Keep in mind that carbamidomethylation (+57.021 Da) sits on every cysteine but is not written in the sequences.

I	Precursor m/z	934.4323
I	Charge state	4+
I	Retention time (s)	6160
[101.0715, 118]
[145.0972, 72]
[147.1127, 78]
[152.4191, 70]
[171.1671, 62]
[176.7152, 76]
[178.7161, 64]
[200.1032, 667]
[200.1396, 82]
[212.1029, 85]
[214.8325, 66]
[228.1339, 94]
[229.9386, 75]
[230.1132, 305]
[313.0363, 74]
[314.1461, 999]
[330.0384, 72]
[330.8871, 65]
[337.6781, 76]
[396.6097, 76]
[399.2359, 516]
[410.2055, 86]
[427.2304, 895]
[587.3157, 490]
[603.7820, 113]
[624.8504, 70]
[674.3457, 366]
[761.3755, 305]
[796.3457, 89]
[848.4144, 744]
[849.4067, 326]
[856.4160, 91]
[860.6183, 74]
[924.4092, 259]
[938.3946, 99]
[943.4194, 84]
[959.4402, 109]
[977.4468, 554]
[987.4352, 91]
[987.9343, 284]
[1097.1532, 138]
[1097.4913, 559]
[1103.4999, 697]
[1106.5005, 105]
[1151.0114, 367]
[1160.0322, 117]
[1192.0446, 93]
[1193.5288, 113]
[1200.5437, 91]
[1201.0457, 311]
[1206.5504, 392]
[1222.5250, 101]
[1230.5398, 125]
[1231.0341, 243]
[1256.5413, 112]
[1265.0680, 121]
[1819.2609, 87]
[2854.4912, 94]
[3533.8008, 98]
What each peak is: imm Q 101.0715; y1 147.1127; b2 200.1032; internal-NL-CO 200.1396; internal-TQ-H2O 212.1029; internal-NL 228.1339; internal-TQ 230.1132; b3 314.1461; y6²⁺ 337.6781; a4 399.2359; b4-NH3 410.2055; b4 427.2304; y5 587.3157; y11²⁺ 603.7820; y6 674.3457; y7 761.3755; b8-NH3 796.3457; y8 848.4144; y9-H2O 959.4402; y9 977.4468; y20²⁺ 1103.4999; y21-H2O²⁺ 1151.0114; y21²⁺ 1160.0322; b22-H2O²⁺ 1192.0446; b22²⁺ 1201.0457; y11 1206.5504; b23-NH3²⁺ 1256.5413; b23²⁺ 1265.0680
Likeliest peptide: AQNLPDSSPTQNYISMHSSQN(deam)VQTQESSSPQSQK
Confidence: 30%
Other candidates: AQNLPDSSPTQNYISMHSSQ(deam)NVQTQESSSPQSQK (confidence 20%); AQNLPDSSPTQNYISMHSSQNVQTQESSSPQSQK isolated at M+1 (confidence 20%); AQNLPDSSPTQNYISMHSSQNVQ(deam)TQESSSPQSQK (confidence 15%)
Source protein: Glutamine and serine-rich protein 1 (QSER1, Q2KHR3)
Protein's organism: Homo sapiens

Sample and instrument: Derived from Homo sapiens. Sample details: material: cells; strain: 143B.TK- and its rho0 derivative (mixed); method: SILAC labelling, Q Exactive; silac mix: rho0 cells versus parental 143B.TK- cells. Proteins were subjected to digestion with trypsin. Fragmentation used: HCD.